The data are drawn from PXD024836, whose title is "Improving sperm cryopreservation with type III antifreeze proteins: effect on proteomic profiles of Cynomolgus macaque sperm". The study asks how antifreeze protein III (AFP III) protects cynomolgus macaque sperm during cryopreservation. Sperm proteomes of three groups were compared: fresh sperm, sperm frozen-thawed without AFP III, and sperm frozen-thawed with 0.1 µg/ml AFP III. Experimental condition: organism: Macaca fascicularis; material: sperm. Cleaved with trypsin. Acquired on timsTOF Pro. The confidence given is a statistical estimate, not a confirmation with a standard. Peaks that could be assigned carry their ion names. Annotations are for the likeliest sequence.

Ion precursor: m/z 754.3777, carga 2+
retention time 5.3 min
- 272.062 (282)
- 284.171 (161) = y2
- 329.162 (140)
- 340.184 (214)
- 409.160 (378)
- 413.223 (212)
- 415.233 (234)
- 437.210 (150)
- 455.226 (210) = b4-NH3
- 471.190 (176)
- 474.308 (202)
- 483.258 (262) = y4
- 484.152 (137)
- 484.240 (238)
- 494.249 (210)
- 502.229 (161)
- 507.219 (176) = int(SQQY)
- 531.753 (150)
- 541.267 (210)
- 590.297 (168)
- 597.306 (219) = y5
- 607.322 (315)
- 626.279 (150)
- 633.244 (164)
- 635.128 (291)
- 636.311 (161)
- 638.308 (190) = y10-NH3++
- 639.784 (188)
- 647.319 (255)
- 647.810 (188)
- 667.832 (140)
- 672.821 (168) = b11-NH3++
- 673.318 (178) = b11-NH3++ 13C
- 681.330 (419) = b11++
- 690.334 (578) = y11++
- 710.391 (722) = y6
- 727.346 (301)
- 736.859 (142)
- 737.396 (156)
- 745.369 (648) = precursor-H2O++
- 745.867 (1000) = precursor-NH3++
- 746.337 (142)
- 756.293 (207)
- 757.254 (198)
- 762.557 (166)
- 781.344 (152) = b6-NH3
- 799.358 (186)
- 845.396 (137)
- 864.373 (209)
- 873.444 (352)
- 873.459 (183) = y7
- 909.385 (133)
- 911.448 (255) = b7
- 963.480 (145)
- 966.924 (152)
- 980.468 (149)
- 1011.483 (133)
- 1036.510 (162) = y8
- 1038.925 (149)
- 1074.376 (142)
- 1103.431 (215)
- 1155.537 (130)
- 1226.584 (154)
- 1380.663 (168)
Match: KSQQYYLNAQHK [high]
Elemental formula: C67H102N20O20; Precursor mass error: -11.3 ppm; Share of listed intensity explained: 39%